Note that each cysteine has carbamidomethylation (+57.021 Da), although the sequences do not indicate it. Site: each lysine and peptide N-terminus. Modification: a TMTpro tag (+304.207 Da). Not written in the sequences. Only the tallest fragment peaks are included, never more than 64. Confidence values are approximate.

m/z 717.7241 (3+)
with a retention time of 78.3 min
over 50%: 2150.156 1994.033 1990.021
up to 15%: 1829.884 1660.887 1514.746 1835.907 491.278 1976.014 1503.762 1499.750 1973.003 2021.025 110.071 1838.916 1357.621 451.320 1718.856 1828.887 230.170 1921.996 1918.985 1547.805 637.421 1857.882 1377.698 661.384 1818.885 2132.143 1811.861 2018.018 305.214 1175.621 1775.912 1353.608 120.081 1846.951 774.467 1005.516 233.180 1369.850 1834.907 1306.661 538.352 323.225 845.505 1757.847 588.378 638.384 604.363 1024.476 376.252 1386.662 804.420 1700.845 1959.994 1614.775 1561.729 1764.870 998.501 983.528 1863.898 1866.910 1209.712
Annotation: 451.320 -> y1+ +K; 538.352 -> y2+ +S; 637.421 -> y3+ +V; 1005.516 -> y7+; 1175.621 -> y9+ +GI; 1306.661 -> y10+ +M; 1377.698 -> y11+ +A; 1547.805 -> y13+ +GI; 1660.887 -> y14+ +I; 1775.912 -> y15+ +D; 376.252 -> b1+ +A; 491.278 -> b2+ +D; 604.363 -> b3+ +I; 661.384 -> b4+ +G; 774.467 -> b5+ +I; 845.505 -> b6+ +A; 1514.746 -> b13+; 1700.845 -> b15+ +VS; 305.214 -> intact tag
ID: ADIGIAMGISGSDVSK plus a sodium ion in place of a proton (+21.982 Da), site not determined
Conf.: highly likely, 90%
Protein match: Sodium/potassium-transporting ATPase subunit alpha-2 (Atp1a2, P06686)
Measured neutral mass: 2150.150 Da

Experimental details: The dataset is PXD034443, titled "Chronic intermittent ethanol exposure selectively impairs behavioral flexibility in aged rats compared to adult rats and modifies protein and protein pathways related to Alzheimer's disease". Species of origin: Rattus norvegicus. Sample details: material: hippocampus; time: aged (70 weeks old at start); tmt mix: ethanol gavage and water gavage rats; fraction: 6. Protease for the digest: trypsin. Analysis was carried out on Q Exactive HF.